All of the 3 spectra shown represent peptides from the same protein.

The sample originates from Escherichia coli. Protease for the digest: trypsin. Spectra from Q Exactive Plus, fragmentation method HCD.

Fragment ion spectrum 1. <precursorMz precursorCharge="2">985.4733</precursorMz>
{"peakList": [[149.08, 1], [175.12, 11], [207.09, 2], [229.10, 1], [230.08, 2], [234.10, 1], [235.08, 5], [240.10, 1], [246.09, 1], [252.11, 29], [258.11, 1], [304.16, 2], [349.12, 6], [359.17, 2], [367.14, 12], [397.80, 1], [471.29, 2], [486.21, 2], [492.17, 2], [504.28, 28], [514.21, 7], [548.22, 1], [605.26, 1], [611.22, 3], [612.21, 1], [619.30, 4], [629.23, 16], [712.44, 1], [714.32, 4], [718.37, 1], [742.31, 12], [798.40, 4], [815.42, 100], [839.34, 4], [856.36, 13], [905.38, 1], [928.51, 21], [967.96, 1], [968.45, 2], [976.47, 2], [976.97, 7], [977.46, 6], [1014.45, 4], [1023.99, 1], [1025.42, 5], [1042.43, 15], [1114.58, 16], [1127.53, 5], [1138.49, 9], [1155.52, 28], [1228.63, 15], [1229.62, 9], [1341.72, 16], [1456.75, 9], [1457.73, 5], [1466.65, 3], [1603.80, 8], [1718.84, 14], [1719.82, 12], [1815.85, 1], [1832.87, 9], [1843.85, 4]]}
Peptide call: HNDFDLNWIPVDSIER (firm, 99%)
Peak identities: 175.12 is y1, 304.16 is y2, 504.28 is y4, 619.30 is y5, 718.37 is y6, 815.42 is y7, 928.51 is y8, 1114.58 is y9, 1228.63 is y10, 1341.72 is y11, 1456.75 is y12, 1603.80 is y13, 1718.84 is y14, 1832.87 is y15, 252.11 is b2, 367.14 is b3, 514.21 is b4, 629.23 is b5, 742.31 is b6, 856.36 is b7, 1042.43 is b8, 1155.52 is b9, 1466.65 is b12, 798.40 is y7-NH3, 1815.85 is y15-NH3, 234.10 is b2-H2O, 235.08 is b2-NH3, 349.12 is b3-H2O, 611.22 is b5-H2O, 612.21 is b5-NH3, 839.34 is b7-NH3, 1025.42 is b8-NH3, 1138.49 is b9-NH3, 486.21 is a4, 714.32 is a6, 1127.53 is a9, 976.47 is precursor-H2O^2+, 230.08 is internal ND, 492.17 is internal NDFD

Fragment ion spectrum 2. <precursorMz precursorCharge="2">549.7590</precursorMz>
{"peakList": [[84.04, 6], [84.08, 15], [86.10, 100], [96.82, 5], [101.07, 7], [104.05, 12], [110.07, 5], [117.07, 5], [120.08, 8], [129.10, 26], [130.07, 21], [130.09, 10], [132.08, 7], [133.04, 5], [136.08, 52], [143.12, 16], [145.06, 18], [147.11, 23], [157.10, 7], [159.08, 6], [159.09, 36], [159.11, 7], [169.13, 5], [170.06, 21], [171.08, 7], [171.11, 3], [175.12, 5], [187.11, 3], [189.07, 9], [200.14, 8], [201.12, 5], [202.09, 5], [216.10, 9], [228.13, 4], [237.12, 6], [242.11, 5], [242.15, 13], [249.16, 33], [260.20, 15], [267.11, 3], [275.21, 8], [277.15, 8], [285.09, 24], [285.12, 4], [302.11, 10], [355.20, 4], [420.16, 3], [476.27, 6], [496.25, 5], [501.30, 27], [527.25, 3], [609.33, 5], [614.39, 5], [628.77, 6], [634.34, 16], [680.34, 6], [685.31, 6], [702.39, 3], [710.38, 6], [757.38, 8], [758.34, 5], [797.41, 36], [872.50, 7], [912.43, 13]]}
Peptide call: WDYGTSELK (firm, 99%)
Peak identities: 147.11 is y1, 260.20 is y2, 476.27 is y4, 634.34 is y6, 797.41 is y7, 912.43 is y8, 302.11 is b2, 129.10 is y1-H2O, 130.09 is y1-NH3, 159.08 is internal GT, 84.04 is imm(E-H2O), 84.08 is imm(K-NH3), 86.10 is imm(L/I), 136.08 is imm(Y), 159.09 is imm(W)

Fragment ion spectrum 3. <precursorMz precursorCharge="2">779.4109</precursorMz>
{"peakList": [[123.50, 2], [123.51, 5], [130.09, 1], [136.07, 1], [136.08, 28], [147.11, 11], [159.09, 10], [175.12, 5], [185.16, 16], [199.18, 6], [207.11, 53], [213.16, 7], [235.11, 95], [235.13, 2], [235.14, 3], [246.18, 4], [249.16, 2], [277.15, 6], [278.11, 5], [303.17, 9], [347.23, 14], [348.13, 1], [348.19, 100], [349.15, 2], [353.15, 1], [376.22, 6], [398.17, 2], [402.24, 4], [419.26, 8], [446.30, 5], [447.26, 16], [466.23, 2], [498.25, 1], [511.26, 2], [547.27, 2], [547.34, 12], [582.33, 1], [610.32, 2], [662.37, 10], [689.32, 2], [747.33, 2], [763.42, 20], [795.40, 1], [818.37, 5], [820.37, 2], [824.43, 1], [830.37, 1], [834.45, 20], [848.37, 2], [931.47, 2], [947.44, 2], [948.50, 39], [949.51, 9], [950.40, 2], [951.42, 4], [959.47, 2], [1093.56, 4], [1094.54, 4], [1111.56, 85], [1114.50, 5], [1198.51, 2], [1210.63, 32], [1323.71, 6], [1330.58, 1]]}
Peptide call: AYLVYNATDTVTVK (firm, 99%)
Peak identities: 147.11 is y1, 246.18 is y2, 347.23 is y3, 446.30 is y4, 547.34 is y5, 662.37 is y6, 763.42 is y7, 834.45 is y8, 948.50 is y9, 1111.56 is y10, 1210.63 is y11, 1323.71 is y12, 235.11 is b2, 348.19 is b3, 447.26 is b4, 610.32 is b5, 795.40 is b7, 130.09 is y1-NH3, 931.47 is y9-NH3, 466.23 is y9-NH3^2+, 1093.56 is y10-H2O, 1094.54 is y10-NH3, 547.27 is y10-H2O^2+, 207.11 is a2, 419.26 is a4, 582.33 is a5, 185.16 is internal LV-CO, 213.16 is internal LV, 249.16 is internal YL-CO, 277.15 is internal YL, 278.11 is internal YN, 376.22 is internal YLV, 136.08 is imm(Y)

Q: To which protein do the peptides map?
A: Colicin I receptor (cirA, P17315).

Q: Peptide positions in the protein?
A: HNDFDLNWIPVDSIER (117-132), WDYGTSELK (285-293), AYLVYNATDTVTVK (398-411).

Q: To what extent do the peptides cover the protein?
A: They cover 6% of the protein, 39 of its 663 residues.